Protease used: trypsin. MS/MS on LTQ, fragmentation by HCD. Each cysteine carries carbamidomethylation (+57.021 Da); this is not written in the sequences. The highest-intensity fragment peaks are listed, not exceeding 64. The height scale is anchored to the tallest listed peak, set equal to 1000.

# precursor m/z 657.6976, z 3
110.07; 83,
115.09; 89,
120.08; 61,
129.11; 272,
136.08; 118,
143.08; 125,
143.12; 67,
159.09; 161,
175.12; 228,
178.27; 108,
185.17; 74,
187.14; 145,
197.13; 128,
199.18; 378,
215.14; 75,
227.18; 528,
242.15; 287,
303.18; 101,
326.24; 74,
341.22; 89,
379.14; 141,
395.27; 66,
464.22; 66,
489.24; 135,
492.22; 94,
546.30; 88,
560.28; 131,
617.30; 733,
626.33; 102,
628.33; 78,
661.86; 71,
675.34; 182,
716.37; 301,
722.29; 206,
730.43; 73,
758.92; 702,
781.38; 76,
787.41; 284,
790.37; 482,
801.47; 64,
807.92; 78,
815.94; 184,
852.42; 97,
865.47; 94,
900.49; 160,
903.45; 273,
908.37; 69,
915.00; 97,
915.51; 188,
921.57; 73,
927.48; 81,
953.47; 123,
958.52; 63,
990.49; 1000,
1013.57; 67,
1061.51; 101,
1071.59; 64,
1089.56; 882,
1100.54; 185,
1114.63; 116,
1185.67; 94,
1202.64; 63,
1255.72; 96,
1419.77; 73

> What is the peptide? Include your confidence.
AAVVNPPHATILAVGAGEQR
Estimated confidence: 99%
Lower-ranked matches: none found

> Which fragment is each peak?
y1: 175.12
y2: 303.18
y4: 489.24
y5: 560.28
y6: 617.30
y7: 716.37
y8: 787.41
y9: 900.49
y10: 1013.57
y11: 1114.63
y12: 1185.67
y13(2+): 661.86
y14: 1419.77
y15(2+): 758.92
y16(2+): 815.94
y17(2+): 865.47
y18(2+): 915.00
b2: 143.08
b3: 242.15
b4: 341.22
b10: 958.52
b11: 1071.59
b13: 1255.72
a2: 115.09
immonium H: 110.07
y18(2+)+i: 915.51

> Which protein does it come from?
Acetyltransferase component of pyruvate dehydrogenase complex (pdhB, Q2K8W5), residues 382 to 401.